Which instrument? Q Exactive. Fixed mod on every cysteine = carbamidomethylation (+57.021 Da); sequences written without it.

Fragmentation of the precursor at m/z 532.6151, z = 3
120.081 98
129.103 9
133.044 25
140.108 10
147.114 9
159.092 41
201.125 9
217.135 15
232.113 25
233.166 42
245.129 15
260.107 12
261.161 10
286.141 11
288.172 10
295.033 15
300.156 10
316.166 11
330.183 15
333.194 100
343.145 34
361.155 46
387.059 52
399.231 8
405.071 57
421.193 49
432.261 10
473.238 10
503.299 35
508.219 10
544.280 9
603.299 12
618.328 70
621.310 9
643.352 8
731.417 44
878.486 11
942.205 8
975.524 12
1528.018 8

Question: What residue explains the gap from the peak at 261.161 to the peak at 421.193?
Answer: Gap: 160.032 | Match: cysteine (C) with carbamidomethylation | Residue mass: 160.031

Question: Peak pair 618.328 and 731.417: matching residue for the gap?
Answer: gap=113.089; residue=leucine or isoleucine (L/I); residue mass=113.084

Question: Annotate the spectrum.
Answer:
y2: 333.194
Imm-F: 120.081
y5: 618.328
b3: 421.193
int. CVT: 361.155
y6: 731.417
a2: 233.166
Imm-W: 159.092
y4: 503.299
int. CVT-H2O: 343.145
Imm-C(cam): 133.044
int. CV-CO: 232.113
int. PF-CO: 217.135
int. PF: 245.129
b5-H2O: 603.299
int. CV: 260.107
y2-NH3: 316.166
y7: 878.486
int. DAV: 286.141
int. IDA: 300.156
int. PFID: 473.238
b2: 261.161
y3: 432.261
int. PFIDA: 544.280
b5: 621.310
y1: 147.114
int. VT: 201.125
y1-H2O: 129.103
int. PFIDAV: 643.352
int. IDAV: 399.231

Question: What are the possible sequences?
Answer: FICVTPFIDAVWK (99%)

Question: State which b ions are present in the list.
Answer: b2, b3 and b5.

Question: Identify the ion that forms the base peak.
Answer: You are looking at y2 at m/z 333.194, which corresponds to the last 2 residues (WK), charge 1+.

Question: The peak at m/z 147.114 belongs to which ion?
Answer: That peak, m/z 147.114, is y1: the last residue (K), charge 1+.

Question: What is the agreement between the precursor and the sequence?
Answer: +1.1 ppm, based on a calculated m/z of 532.6145.